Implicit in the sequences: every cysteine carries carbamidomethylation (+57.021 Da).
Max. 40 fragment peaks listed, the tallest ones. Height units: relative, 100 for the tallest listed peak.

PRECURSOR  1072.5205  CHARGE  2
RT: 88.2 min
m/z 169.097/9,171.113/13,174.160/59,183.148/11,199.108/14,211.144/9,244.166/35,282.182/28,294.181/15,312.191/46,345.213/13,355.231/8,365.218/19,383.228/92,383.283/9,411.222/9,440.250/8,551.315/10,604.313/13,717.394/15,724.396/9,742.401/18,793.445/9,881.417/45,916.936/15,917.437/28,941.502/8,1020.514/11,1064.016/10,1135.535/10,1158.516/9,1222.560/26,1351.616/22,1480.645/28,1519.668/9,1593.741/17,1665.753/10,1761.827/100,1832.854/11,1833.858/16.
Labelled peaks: 244.17 -> y(2) | 345.21 -> y(3) | 604.31 -> y(5) | 717.39 -> y(6) | 1020.51 -> y(9) | 1135.54 -> y(10) | 1222.56 -> y(11) | 1351.62 -> y(12) | 1480.65 -> y(13) | 1593.74 -> y(14) | 1761.83 -> y(16) | 881.42 -> y(16)²⁺ | 1832.85 -> y(17) | 916.94 -> y(17)²⁺ | 199.11 -> b(2) | 312.19 -> b(3) | 383.23 -> b(4) | 551.32 -> b(6) | 793.45 -> b(8) | 294.18 -> b(3)-H2O | 365.22 -> b(4)-H2O | 171.11 -> a(2) | 355.23 -> a(4) | 1064.02 -> p-NH3²⁺ | 169.10 -> AP internal | 183.15 -> PI-CO internal | 211.14 -> PI internal | 282.18 -> PIA internal | 411.22 -> PALE internal | 917.44 -> y(17)²⁺ iso1 | 1833.86 -> y(17) iso1
Plausible peptides:
* TPIAPALEESDSTDIMQTPK - 99%
Modifications: none
Precursor mass error: -4.2 ppm
Explained intensity: 84%
Bond coverage: 13 of 19
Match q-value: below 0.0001
From protein: Antigen KI-67 (I79_022666, G3IFZ0)
Residues: 2121-2140

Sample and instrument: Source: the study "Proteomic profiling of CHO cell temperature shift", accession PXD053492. Sample species: Cricetulus griseus. Sample details: strain: CHO-K1 (monoclonal antibody producing); material: cells; medium: SFM-II; treatment: 37 °C (no shift). The digestion used trypsin. Fragmentation was carried out by HCD, with Orbitrap Eclipse as the instrument.